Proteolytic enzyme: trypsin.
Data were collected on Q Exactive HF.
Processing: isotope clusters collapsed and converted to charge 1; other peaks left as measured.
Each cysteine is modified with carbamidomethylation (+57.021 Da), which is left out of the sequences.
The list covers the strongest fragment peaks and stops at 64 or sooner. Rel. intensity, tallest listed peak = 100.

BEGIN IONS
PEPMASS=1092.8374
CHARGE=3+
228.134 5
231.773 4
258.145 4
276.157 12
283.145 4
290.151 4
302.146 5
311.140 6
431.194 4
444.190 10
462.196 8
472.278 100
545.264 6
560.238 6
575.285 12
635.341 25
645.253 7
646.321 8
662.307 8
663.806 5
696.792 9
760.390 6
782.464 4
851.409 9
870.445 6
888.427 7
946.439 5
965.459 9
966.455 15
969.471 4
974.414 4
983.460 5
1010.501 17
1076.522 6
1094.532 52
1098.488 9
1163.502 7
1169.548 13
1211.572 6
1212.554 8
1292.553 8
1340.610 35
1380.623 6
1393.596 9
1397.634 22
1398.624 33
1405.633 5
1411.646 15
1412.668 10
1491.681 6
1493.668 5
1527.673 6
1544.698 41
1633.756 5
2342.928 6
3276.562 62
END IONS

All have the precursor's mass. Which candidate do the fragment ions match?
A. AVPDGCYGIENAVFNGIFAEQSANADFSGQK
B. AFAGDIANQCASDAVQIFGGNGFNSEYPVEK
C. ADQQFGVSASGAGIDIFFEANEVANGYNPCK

AFAGDIANQCASDAVQIFGGNGFNSEYPVEK, candidate B. Matching b and y ions: 1 for A, 14 for B and 0 for C.

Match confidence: confident, 99%
Marked peaks:
228.134 internal VQ
258.145 y2-H2O
276.157 y2
290.151 b3
444.190 b5-H2O
462.196 b5
472.278 y4
575.285 b6
635.341 y5
646.321 b7
662.307 y12-NH3²⁺
851.409 y7
888.427 b9
965.459 y8
969.471 y18-H2O²⁺
1094.532 y9-H2O
1169.548 y10
1340.610 y12
1380.623 y13-NH3
1397.634 y13
1527.673 y14-NH3
1544.698 y14